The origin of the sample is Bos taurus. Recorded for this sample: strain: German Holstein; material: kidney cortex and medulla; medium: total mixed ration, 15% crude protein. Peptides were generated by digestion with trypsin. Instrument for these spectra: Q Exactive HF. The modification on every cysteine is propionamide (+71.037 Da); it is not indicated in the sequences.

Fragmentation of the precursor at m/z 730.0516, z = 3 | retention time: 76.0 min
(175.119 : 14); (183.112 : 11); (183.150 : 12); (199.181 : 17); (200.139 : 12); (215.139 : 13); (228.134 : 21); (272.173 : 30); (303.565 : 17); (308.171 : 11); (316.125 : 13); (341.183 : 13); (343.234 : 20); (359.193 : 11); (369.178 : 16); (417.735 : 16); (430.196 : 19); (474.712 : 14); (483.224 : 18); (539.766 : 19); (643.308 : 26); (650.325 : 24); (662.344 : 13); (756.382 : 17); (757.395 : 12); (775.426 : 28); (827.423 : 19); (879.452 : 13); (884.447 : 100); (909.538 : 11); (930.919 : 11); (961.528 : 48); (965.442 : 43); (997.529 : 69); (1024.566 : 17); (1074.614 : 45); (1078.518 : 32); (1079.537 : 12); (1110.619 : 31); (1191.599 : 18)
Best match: GHLDNISNNLLIGAINVEN[-17.0265]GK (confidence 0.65) or GHLDNISNNLLIGAIN[-17.0265]VENGK (confidence 0.10)
Neutral mass: 2187.133 Da
Peaks accounted for (first sequence):
y9: 884.447
y10: 997.529
b9: 965.442
b10: 1078.518
y11: 1110.619
y6: 643.308
b6: 650.325
int(NI): 228.134
y8: 827.423
y4: 430.196
b10++: 539.766
b9++: 483.224
b11: 1191.599
y7: 756.382
b7++: 369.178
b9-NH3++: 474.712
int(SNN): 316.125
int(NI-CO): 200.139
b3: 308.171